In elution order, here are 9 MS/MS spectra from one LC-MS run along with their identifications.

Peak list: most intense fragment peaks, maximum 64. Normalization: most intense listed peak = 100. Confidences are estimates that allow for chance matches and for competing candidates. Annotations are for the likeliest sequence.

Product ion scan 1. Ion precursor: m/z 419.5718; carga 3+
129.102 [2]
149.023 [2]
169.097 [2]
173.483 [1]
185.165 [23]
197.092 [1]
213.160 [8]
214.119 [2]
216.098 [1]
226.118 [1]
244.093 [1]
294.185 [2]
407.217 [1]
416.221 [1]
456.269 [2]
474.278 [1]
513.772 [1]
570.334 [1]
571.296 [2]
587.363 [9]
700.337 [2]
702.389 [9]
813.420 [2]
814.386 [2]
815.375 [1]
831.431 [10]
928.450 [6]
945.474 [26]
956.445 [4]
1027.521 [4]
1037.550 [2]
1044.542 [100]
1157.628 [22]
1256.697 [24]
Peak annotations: 587.36 (y_5) | 294.19 (y_5++) | 702.39 (y_6 +D) | 831.43 (y_7 +E) | 416.22 (y_7++) | 945.47 (y_8 +N) | 1044.54 (y_9 +V) | 1157.63 (y_10 +I) | 213.16 (b_2 +VI) | 570.33 (y_5-NH3) | 813.42 (y_7-H2O) | 407.22 (y_7-H2O++) | 928.45 (y_8-NH3) | 1027.52 (y_9-NH3) | 513.77 (y_9-H2O++) | 185.17 (a_2) | 1256.70 (precursor) | 214.12 (internal VN) | 216.10 (internal NE-CO) | 244.09 (internal NE) | 456.27 (internal GRNK)
Proposed peptides:
#1 VIVNEDGRNKL | 99%
Modifications: none; Molecular formula: C53H93N17O18; Measured neutral mass: 1255.694 Da

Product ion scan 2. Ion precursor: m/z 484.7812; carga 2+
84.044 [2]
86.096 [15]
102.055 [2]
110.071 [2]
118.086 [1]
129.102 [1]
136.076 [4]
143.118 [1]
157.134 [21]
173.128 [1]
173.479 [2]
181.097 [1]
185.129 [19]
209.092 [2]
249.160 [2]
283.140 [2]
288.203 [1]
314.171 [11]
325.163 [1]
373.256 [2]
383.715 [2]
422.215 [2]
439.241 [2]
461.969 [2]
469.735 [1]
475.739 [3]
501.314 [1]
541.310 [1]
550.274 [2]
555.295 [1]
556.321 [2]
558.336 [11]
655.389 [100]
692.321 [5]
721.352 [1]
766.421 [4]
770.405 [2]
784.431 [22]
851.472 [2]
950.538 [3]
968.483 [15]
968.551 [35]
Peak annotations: 118.09 (y_1 +V) | 373.26 (y_3 +RV) | 501.31 (y_4 +Q) | 558.34 (y_5 +G) | 655.39 (y_6 +P) | 784.43 (y_7 +E) | 185.13 (b_2 +AL) | 314.17 (b_3 +E) | 851.47 (b_8) | 541.31 (y_5-NH3) | 766.42 (y_7-H2O) | 383.72 (y_7-H2O++) | 157.13 (a_2) | 968.55 (precursor) | 283.14 (internal PGQ) | 439.24 (internal PGQR) | 84.04 (imm(E-H2O)) | 86.10 (imm(L/I)) | 102.06 (imm(E))
Proposed peptides:
#1 ALEPGQRVV | 99%
Modifications: none; Molecular formula: C42H73N13O13; Measured neutral mass: 967.548 Da

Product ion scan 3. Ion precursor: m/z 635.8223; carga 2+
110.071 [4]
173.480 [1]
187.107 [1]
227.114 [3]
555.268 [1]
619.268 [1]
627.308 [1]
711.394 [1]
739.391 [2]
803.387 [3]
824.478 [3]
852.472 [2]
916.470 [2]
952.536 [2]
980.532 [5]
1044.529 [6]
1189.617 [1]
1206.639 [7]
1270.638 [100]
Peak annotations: 227.11 (y_2 +HA) | 619.27 (b_4) | 803.39 (b_6 +IA) | 916.47 (b_7 +I) | 1044.53 (b_8 +Q) | 555.27 (b_4-CH4SO) | 739.39 (b_6-CH4SO) | 852.47 (b_7-CH4SO) | 980.53 (b_8-CH4SO) | 627.31 (precursor-NH3++) | 1270.64 (precursor) | 110.07 (imm(H))
Proposed peptides:
#1 RM(ox)WEIAIQHA | 90%
Modifications: oxidation on M2; Molecular formula: C56H87N17O15S; Measured neutral mass: 1269.630 Da

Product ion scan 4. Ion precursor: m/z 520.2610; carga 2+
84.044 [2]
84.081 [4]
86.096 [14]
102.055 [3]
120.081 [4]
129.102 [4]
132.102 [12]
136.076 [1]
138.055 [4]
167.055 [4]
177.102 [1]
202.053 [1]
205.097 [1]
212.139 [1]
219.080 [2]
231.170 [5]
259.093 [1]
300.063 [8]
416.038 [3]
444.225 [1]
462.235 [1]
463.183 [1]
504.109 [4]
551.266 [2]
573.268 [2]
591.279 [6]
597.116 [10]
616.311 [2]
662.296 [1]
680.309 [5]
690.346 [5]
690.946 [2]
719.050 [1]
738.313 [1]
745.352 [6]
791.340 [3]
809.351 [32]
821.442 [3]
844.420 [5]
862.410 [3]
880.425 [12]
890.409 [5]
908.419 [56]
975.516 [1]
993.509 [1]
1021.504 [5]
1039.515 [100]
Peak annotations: 132.10 (y_1 +I) | 231.17 (y_2 +V) | 821.44 (y_7) | 219.08 (b_2 +AM(ox)) | 551.27 (b_5 +KGF) | 680.31 (b_6 +E) | 809.35 (b_7 +E) | 908.42 (b_8 +V) | 616.31 (b_6-CH4SO) | 662.30 (b_6-H2O) | 745.35 (b_7-CH4SO) | 791.34 (b_7-H2O) | 844.42 (b_8-CH4SO) | 890.41 (b_8-H2O) | 880.43 (a_8) | 1039.52 (precursor) | 177.10 (internal GF-CO) | 205.10 (internal GF) | 259.09 (internal EE) | 462.24 (internal KGFE) | 463.18 (internal GFEE) | 84.04 (imm(E-H2O)) | 84.08 (imm(K-NH3)) | 86.10 (imm(L/I)) | 102.06 (imm(E)) | 120.08 (imm(F))
Proposed peptides:
#1 AM(ox)KGFEEVI | 99%
Modifications: oxidation on M2; Molecular formula: C46H74N10O15S; Measured neutral mass: 1038.507 Da

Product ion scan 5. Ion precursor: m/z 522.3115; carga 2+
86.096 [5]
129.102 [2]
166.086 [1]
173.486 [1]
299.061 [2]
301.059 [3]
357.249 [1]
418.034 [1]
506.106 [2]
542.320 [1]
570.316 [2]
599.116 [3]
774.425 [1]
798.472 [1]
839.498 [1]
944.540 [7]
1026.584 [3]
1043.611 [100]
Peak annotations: 774.43 (y_7) | 570.32 (b_5) | 839.50 (b_7 +IR) | 542.32 (a_5) | 1043.61 (precursor) | 86.10 (imm(L/I))
Proposed peptides:
#1 RLGGWIRSV | 90%
Modifications: none; Molecular formula: C47H78N16O11; Measured neutral mass: 1042.608 Da

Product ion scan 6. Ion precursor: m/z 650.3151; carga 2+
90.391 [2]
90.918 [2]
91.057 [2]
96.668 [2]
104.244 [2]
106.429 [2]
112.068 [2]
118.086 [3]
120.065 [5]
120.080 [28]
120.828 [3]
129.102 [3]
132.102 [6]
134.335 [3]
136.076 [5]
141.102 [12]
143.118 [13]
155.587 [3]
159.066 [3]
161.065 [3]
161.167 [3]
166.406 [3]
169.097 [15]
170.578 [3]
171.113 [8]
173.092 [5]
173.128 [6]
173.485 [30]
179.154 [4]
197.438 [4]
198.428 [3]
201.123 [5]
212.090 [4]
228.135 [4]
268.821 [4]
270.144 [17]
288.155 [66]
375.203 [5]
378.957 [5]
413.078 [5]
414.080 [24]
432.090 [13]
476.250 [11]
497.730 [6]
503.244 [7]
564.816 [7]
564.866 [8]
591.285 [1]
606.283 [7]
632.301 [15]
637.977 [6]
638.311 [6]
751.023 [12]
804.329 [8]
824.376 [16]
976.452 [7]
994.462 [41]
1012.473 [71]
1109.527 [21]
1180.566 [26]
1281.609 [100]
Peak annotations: 120.07 (y_1 +T) | 288.16 (y_3 +PA) | 503.24 (y_5 +SQ) | 824.38 (y_8 +SSF) | 171.11 (b_2 +GL) | 375.20 (b_4 +FG) | 476.25 (b_5 +T) | 1012.47 (b_10) | 1109.53 (b_11 +P) | 1180.57 (b_12 +A) | 173.09 (y_2-H2O) | 270.14 (y_3-H2O) | 632.30 (b_7-H2O) | 994.46 (b_10-H2O) | 143.12 (a_2) | 141.10 (internal PA-CO) | 169.10 (internal PA) | 120.08 (imm(F))
Proposed peptides:
#1 GLFGTSSFSQPAT | 99%
Modifications: none; Molecular formula: C58H86N14O20; Measured neutral mass: 1298.616 Da

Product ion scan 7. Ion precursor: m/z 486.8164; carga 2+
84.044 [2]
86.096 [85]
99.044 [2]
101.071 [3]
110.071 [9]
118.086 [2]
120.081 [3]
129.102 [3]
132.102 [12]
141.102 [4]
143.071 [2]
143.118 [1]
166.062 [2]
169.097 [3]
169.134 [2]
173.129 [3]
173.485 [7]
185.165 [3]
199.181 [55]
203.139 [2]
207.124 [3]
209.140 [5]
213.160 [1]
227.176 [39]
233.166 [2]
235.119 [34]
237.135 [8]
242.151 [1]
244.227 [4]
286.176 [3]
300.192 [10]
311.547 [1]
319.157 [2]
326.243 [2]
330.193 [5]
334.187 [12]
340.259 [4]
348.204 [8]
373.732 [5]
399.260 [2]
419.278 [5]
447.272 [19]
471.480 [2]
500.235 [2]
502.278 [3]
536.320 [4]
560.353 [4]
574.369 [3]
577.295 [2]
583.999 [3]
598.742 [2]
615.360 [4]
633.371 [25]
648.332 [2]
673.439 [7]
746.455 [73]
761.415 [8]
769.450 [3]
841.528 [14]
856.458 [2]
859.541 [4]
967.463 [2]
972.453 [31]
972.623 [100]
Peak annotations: 132.10 (y_1 +I) | 203.14 (y_2 +A) | 300.19 (y_3 +P) | 399.26 (y_4 +V) | 536.32 (y_5 +H) | 633.37 (y_6 +P) | 746.46 (y_7 +L) | 373.73 (y_7++) | 859.54 (y_8 +I) | 227.18 (b_2 +LI) | 340.26 (b_3 +L) | 574.37 (b_5 +PH) | 673.44 (b_6 +V) | 841.53 (b_8 +PA) | 199.18 (a_2) | 972.62 (precursor) | 141.10 (internal PA-CO) | 169.10 (internal PA) | 207.12 (internal PH-CO) | 209.14 (internal HV-CO) | 235.12 (internal PH) | 237.14 (internal HV) | 334.19 (internal PHV) | 348.20 (internal LPH) | 447.27 (internal LPHV) | 502.28 (internal PHVPA) | 86.10 (imm(L/I)) | 110.07 (imm(H))
Proposed peptides:
#1 LILPHVPAI | 99%
Modifications: none; Molecular formula: C48H81N11O10; Measured neutral mass: 971.618 Da

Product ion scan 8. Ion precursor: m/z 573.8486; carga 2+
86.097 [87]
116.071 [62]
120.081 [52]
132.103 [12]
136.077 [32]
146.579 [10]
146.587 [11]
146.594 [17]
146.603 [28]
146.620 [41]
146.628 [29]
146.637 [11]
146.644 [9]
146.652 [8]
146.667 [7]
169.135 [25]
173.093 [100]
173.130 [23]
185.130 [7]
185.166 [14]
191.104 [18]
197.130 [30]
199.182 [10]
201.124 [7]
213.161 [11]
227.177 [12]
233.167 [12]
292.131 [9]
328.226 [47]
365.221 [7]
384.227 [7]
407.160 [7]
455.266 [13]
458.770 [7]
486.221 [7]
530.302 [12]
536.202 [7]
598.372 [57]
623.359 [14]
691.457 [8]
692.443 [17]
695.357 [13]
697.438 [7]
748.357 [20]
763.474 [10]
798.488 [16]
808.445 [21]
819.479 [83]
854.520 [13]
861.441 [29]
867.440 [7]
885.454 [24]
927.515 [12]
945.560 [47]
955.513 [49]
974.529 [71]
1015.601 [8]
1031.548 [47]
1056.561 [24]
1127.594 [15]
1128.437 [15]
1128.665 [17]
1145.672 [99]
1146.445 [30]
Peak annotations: 132.10 (y_1 +L) | 328.23 (y_3 +PV) | 692.44 (y_7) | 763.47 (y_8 +A) | 185.13 (b_2 +AL) | 384.23 (b_4 +AQ) | 455.27 (b_5 +A) | 623.36 (b_7 +PA) | 819.48 (b_9 +PV) | 1015.60 (b_11 +PV) | 86.10 (imm(L/I))
Proposed peptides:
#1 ALAQAPAPVPVL | 99%
Modifications: none; Molecular formula: C54H91N13O14; Measured neutral mass: 1145.683 Da
Probably mixed in: LVYDQELLGP, 2+, precursor 573.81. Ions: 116.07 (y_1) | 173.09 (y_2) | 213.16 (b_2) | 748.36 (b_6) | 861.44 (b_7) | 974.53 (b_8) | 1031.55 (b_9)

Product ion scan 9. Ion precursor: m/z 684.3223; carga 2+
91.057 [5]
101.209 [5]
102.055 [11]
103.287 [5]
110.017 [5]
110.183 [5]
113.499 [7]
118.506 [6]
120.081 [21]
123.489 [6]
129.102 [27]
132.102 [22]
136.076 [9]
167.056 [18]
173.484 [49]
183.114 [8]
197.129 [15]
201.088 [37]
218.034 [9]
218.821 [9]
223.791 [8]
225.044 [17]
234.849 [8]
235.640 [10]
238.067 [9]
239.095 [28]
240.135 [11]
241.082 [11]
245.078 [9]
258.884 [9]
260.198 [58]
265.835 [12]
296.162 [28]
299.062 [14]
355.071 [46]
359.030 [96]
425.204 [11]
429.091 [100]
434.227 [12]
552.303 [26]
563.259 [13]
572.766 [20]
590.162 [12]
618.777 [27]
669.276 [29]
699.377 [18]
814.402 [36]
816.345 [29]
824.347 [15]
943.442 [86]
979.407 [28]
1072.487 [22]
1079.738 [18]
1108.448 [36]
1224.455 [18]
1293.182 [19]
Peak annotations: 132.10 (y_1 +L) | 260.20 (y_2 +K) | 552.30 (y_4 +YE) | 699.38 (y_5 +F) | 814.40 (y_6 +D) | 943.44 (y_7 +E) | 1072.49 (y_8 +E) | 296.16 (b_3 +(pyro)-QIA) | 425.20 (b_4 +E) | 669.28 (b_6 +ED) | 816.35 (b_7 +F) | 979.41 (b_8 +Y) | 1108.45 (b_9 +E) | 618.78 (b_10++ +K) | 563.26 (y_9-H2O++) | 197.13 (a_2) | 201.09 (internal AE) | 245.08 (internal ED) | 102.06 (imm(E)) | 120.08 (imm(F)) | 136.08 (imm(Y))
Proposed peptides:
#1 (pyro)-QIAEEDFYEKL | 99%
Modifications: cyclisation to pyroglutamate on the N-terminus; Molecular formula: C63H90N12O22; Measured neutral mass: 1366.630 Da

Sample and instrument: Sample organism: Homo sapiens. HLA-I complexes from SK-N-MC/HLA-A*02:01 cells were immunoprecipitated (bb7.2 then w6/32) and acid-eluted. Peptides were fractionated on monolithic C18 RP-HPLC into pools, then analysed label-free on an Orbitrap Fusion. The sample: run type: fraction series; strain: SK-N-MC expressing HLA-A*02:01; material: cells; health: Ewing sarcoma; treatment: untreated; extract: HLA class I peptides (bb7.2 immunoprecipitation); fraction: 3. These peptides were analyzed without prior protease digestion. The instrument used was Orbitrap Fusion.